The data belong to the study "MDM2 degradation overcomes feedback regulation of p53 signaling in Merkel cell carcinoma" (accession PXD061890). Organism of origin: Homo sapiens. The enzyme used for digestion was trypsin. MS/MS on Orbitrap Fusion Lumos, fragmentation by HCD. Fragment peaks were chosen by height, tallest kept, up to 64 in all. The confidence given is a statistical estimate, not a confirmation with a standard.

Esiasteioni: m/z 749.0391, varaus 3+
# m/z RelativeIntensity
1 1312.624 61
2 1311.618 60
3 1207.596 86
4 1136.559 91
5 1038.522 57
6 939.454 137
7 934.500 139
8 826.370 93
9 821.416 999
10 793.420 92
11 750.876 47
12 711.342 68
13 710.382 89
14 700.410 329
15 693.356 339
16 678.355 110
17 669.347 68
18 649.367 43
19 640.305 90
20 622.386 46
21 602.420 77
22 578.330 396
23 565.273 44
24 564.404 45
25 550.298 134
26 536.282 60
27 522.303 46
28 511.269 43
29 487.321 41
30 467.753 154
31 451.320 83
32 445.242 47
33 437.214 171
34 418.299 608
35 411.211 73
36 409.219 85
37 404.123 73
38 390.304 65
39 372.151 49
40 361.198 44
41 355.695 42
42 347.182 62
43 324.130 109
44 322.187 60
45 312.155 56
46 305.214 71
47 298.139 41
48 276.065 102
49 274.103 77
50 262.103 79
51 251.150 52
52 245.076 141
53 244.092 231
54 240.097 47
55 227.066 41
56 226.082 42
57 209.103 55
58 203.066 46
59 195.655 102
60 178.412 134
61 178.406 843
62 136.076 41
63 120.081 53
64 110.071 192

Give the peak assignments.
H immonium	110.071
SD internal	203.066
AH internal	209.103
y2-H2O	244.092
y2-NH3	245.076
HL internal	251.150
y2	262.103
SDA internal	274.103
C(+57.02)D internal	276.065
cleaved tag	305.214
AHL internal	322.187
DAH internal	324.130
y3-H2O	372.151
a1	390.304
C(+57.02)DQ internal	404.123
b1	418.299
LDAH internal	437.214
b2	578.330
y5	640.305
b3	693.356
y6	711.342
a4	793.420
b4	821.416
y7	826.370
b5	934.500
y8	939.454
y9	1038.522
b7	1136.559
b8	1207.596
y12	1311.618
y12 M+1	1312.624

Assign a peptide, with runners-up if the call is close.
  (+304.21)-IC(+57.02)DQISDAVLDAHLQQD (0.99)

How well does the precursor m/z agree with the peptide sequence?
That is an error of -2.8 ppm, since the calculated m/z is 749.0412.

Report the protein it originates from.
S-adenosylmethionine synthase isoform type-2 (MAT2A, P31153), residues 33 to 49.